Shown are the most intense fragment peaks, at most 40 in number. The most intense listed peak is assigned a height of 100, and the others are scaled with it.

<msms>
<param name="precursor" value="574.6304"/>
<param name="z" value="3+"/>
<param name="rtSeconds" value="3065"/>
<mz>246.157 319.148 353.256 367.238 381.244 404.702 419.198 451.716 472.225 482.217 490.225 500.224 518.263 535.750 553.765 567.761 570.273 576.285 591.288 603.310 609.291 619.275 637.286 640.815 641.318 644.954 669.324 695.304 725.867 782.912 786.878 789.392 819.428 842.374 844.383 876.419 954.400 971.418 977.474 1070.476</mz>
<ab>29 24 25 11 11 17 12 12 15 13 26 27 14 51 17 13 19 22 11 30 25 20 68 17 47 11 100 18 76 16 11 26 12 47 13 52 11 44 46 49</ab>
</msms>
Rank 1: unknown

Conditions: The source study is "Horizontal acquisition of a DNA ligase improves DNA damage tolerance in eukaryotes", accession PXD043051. This one is from Adineta vaga. Sample details: material: whole animal soluble protein extract. The peptides come from proteins digested with trypsin. Mass spectrometer used: timsTOF Pro.